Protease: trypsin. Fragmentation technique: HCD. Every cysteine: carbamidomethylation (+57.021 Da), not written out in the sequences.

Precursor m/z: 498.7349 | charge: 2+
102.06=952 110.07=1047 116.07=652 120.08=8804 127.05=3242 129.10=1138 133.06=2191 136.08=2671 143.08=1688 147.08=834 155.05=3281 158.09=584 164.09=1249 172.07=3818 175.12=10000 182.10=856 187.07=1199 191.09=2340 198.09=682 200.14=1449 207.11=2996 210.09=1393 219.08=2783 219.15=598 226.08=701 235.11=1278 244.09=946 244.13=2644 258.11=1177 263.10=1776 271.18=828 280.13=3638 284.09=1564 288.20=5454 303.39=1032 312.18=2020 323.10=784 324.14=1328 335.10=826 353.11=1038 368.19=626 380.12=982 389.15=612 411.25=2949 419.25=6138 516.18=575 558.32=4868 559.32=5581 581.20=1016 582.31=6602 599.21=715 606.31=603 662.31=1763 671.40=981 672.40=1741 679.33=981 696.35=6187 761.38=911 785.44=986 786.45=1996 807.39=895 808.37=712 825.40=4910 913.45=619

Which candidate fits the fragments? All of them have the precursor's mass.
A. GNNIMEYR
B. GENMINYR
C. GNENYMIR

C
Matched b and y ions stand at 3 for A, 3 for B and 7 for C.

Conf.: very strong, 99%
Peaks accounted for: y1 = 175.12; y2 = 288.20; y3 = 419.25; y4 = 582.31; y5 = 696.35; y6 = 825.40; b2 = 172.07; y1-NH3 = 158.09; y2-NH3 = 271.18; y5-NH3 = 679.33; y6-H2O = 807.39; y6-NH3 = 808.37; b2-NH3 = 155.05; b3-NH3 = 284.09; immonium E = 102.06; immonium Y = 136.08